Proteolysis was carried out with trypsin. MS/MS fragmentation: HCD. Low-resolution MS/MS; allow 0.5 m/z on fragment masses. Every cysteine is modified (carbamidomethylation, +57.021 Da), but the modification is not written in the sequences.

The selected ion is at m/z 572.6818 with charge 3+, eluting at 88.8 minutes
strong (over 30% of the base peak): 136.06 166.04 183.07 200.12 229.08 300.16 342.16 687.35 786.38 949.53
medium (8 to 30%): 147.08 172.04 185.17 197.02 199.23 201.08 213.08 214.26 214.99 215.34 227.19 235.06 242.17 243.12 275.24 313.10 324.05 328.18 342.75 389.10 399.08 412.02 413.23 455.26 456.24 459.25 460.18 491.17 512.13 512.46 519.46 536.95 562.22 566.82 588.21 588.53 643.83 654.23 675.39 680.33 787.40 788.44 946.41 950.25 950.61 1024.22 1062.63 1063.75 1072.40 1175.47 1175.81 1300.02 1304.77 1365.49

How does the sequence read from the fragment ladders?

With a charge of 3+, the precursor at m/z 572.6818 amounts to 1715.024 Da as a neutral molecule.

The y-ion series, read from the C-terminus, with a start of 19.018 (water plus a proton):
y1 147.08: +128.06 = K/Q
y2 275.24: +128.16 = K/Q
y4 459.25: +184.01 = a gap (could be A + L/I, or P + S, in either order)
y6 687.35: +228.10 = a gap (could be D + L/I, or E + V, or M + P, or N + N, in either order)
y7 786.38: +99.03 = V
y8 949.53: +163.15 = Y
y9 1062.63: +113.10 = L/I
y10 1175.81: +113.18 = L/I
y11 1304.77: +128.96 = E
Interval from the last y ion to the full peptide (MH+): 411.26 = a gap (residues unknown)

With a proton (1.007) as the starting point, the b ladder from the N-terminus reads:
b2 200.12: +199.11 = a gap (could be A + K/Q, in either order)
b3 313.10: +112.98 = L/I
b4 412.02: +98.92 = V
b6 654.23: +242.21 = a gap (could be E + L/I, or K/Q + N, in either order)

Partial sequence: [199.11]LVELLYV[228.10][184.01](K/Q)(K/Q). I and L are not distinguished.

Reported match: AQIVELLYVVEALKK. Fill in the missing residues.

The gap of 199.11 is AQ, calculated 199.096.
The gap of 228.10 is VE, calculated 228.111.
The gap of 184.01 is AL, calculated 184.121.
Peptide mass: 1715.023 Da (calculated).

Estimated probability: 99%
Marked peaks:
147.08 → y1
275.24 → y2
459.25 → y4
687.35 → y6
786.38 → y7
949.53 → y8
1062.63 → y9
1175.81 → y10
1304.77 → y11
200.12 → b2
313.10 → b3
412.02 → b4
654.23 → b6
183.07 → b2-NH3
172.04 → a2
588.21 → y5 or y10²⁺
566.82 → parent-H2O³⁺
136.06 → immonium Y
787.40 → y7 isotope
1063.75 → y9 isotope